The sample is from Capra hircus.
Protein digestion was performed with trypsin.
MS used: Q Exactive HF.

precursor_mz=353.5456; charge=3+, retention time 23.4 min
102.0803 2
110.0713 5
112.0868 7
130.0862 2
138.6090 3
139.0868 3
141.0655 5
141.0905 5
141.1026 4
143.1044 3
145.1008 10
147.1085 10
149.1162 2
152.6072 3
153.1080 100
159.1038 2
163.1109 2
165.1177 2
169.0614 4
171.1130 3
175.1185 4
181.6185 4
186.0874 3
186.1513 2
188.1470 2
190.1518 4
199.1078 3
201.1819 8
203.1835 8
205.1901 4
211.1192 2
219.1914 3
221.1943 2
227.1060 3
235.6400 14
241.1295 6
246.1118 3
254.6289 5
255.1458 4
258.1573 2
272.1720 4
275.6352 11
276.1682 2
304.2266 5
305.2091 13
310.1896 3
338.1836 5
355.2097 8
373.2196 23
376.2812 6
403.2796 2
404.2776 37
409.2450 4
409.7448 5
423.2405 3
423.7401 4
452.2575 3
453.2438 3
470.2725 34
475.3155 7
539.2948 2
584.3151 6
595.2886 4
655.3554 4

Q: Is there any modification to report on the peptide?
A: Yes, it bears an iTRAQ 8-plex tag on the N-terminus.

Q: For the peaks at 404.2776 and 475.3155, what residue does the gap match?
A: The match is alanine (A): gap 71.0379, residue mass 71.0371.

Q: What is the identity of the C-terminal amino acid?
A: Proline, i.e. P.

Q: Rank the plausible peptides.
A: (itraq8)-VANPTRP (99%)

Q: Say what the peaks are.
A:
m/z 112.0868: imm(R-NH3)
m/z 235.6400: y(4)^2+
m/z 255.1458: y(2)-NH3
m/z 272.1720: y(2)
m/z 355.2097: y(3)-H2O
m/z 373.2196: y(3)
m/z 404.2776: b(1)
m/z 452.2575: y(4)-H2O
m/z 453.2438: y(4)-NH3
m/z 470.2725: y(4)
m/z 475.3155: b(2)
m/z 584.3151: y(5)
m/z 655.3554: y(6)

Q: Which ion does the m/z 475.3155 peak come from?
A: The ion at m/z 475.3155 is b(2), corresponding to the first 2 residues (VA), charge 1+.

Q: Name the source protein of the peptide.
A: Serpin family D member 1 (SERPIND1, A0A452ES52), residues 536 to 542.

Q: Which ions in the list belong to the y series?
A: y2, y3, y4, y5 and y6.